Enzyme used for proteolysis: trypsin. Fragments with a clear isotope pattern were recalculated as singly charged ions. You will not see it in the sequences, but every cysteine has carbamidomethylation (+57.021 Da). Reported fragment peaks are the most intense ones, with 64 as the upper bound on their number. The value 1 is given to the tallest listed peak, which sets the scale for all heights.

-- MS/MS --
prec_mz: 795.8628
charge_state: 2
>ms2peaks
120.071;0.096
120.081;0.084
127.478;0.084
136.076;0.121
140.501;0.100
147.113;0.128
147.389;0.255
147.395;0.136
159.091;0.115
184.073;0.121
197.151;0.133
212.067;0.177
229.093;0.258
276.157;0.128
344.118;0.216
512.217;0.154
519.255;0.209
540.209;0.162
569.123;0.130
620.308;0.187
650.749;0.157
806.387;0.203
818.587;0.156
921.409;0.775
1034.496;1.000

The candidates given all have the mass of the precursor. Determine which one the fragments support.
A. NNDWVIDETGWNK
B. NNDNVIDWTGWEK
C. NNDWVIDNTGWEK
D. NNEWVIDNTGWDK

B, that is, NNDNVIDWTGWEK. Per candidate, the matched b and y ions number 3 for A, 9 for B, 6 for C and 2 for D.

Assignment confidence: firm, 99%
Fragment assignments: 147.113 is y(1), 159.091 is imm W, 212.067 is b(2)-NH3, 229.093 is b(2), 276.157 is y(2), 344.118 is b(3), 519.255 is y(4), 540.209 is b(5)-NH3, 620.308 is y(5), 806.387 is y(6), 921.409 is y(7), 1034.496 is y(8)